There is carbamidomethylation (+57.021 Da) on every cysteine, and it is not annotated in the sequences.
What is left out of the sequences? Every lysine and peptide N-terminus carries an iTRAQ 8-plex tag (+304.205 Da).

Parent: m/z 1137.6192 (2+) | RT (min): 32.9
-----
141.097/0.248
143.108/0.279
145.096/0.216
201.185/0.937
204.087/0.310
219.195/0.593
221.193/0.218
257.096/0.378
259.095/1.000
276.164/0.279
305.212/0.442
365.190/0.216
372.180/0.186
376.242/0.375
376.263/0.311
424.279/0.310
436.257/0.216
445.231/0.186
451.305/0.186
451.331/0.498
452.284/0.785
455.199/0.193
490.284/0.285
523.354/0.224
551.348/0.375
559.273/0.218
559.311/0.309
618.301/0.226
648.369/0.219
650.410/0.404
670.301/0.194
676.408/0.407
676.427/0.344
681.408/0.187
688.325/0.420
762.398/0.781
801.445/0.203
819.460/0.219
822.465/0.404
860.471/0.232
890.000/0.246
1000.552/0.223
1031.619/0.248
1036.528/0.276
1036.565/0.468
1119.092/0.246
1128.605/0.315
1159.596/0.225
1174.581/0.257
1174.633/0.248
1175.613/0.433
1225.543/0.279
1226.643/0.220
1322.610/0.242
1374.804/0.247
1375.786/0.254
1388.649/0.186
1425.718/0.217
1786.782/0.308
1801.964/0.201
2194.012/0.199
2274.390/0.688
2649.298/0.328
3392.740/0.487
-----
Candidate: FVVGDVDLTYNAPGAK
Match confidence: fairly high
Other candidates: none in contention
Modifications: only the fixed ones; Precursor mass error: -12.2 ppm; Share of listed intensity explained: 18%; Cleavages seen: 6 of 15
Identified fragments: 305.212: intact tag; 424.279: a1; 452.284: b1; 523.354: a2; 551.348: b2; 650.410: b3; 676.427: y4; 822.465: b5; 1036.565: b7

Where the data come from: The biological material was derived from Arachis hypogaea. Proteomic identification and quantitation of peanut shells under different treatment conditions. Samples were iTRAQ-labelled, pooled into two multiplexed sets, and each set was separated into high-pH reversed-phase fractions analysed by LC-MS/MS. The sample: run type: fraction series; material: shell; extract: high-pH reversed-phase peptide fraction; itraq channels: mixed treatment conditions. Peptides were produced with trypsin as the protease. Acquisition was done on TripleTOF 5600.